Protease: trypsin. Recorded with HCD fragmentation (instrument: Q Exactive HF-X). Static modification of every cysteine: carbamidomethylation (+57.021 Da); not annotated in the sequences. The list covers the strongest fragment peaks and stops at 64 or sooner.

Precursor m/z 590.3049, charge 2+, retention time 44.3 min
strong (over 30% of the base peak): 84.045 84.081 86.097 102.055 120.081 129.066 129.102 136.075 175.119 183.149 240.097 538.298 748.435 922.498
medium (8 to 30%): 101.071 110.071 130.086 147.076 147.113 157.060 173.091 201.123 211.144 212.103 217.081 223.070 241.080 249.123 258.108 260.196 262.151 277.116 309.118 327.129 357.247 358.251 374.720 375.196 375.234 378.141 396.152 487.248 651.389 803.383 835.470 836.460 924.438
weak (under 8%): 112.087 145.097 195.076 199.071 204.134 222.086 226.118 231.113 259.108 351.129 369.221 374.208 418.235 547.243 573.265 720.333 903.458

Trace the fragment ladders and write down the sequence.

The precursor, m/z 590.3049 with charge state 2+, has neutral mass 1178.595 Da.

With water plus a proton (19.018) as the starting point, the y ladder from the C-terminus reads:
y1 175.119: +156.101 = R
y2 262.151: +87.032 = S
y3 375.234: +113.083 = L/I
y4 538.298: +163.064 = Y
y6 748.435: +210.137 = possibly L/I + P
y7 835.470: +87.035 = S
y8 922.498: +87.028 = S
MH+ - last y ion: 257.10 = possibly A + W, or E + Q

That gives <gap 257.10>SS<gap 210.137>YLSR; these steps do not settle the rest. Read L as L or I.

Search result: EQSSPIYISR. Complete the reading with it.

257.10 Da is EQ, whose residues add up to 257.101.
210.137 Da is PI, whose residues add up to 210.137.
Whole peptide: calculated 1178.593 Da, measured 1178.595.

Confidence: 99%
Annotated peaks:
mz,ion
748.435,y6
240.097,b2-H2O
922.498,y8
86.097,immonium L/I
538.298,y4
175.119,y1
102.055,a1
136.075,immonium Y
84.045,immonium E-H2O
183.149,internal-PI-CO
262.151,y2
374.720,y6^2
835.470,y7
258.108,b2
375.234,y3
211.144,internal-PI
327.129,b3-H2O
241.080,b2-NH3
101.071,immonium Q
201.123,internal-IS
374.208,internal-PIY
112.087,immonium R-NH3
418.235,y7^2